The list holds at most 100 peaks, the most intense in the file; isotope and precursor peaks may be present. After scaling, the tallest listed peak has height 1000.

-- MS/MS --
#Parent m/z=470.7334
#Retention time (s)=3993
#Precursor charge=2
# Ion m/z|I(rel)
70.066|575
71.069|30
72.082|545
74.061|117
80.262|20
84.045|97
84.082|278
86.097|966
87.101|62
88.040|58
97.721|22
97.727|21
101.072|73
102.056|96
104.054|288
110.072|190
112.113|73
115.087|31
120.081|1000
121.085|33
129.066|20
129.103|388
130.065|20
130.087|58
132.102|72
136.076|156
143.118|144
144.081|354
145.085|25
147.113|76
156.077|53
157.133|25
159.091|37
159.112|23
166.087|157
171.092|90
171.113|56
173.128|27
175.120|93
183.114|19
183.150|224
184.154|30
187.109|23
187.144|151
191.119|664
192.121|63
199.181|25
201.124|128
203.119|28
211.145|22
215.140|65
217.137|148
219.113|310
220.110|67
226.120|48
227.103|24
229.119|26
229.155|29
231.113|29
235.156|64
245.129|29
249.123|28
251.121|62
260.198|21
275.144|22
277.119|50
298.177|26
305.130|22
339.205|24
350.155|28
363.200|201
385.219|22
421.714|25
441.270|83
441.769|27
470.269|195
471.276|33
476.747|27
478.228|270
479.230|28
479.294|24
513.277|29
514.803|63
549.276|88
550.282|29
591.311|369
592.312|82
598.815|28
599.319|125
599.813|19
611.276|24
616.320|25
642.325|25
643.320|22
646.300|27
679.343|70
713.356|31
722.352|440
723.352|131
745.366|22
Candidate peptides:
  AFMIDTSR | highly likely
Molecular formula: C40H65N11O13S
Precursor error: +4.1 ppm
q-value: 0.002
Organism: Nematostella vectensis
Observed mass: 939.452 Da
Order not fixed by the main ion series: A1-F2, T6-S7
Explained peaks: {"120.081": "imm(F)", "86.097": "imm(L/I)", "191.119": "a2", "722.352": "y6", "591.311": "y5", "219.113": "b2", "104.054": "imm(M)", "478.228": "y4", "363.200": "y3", "723.352": "y6 13C", "201.124": "internal ID-CO", "74.061": "imm(T)", "175.120": "y1", "592.312": "y5 13C", "192.121": "a2 13C", "87.101": "imm(L/I) 13C", "88.040": "imm(D)", "121.085": "imm(F) 13C", "350.155": "b3", "479.230": "y4 13C", "229.119": "internal ID"}

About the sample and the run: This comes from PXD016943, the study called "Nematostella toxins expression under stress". Sampled organism(s): Nematostella vectensis. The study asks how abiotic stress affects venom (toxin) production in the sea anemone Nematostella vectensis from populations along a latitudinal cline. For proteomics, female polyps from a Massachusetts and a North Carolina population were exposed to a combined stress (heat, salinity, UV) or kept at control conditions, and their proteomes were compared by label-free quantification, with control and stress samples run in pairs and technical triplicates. The sample: material: whole polyps (3 females pooled); strain: North Carolina population; treatment: control (20 °C, normal conditions). The protein sample was treated with trypsin for digestion. Spectra were recorded on Q Exactive using HCD fragmentation.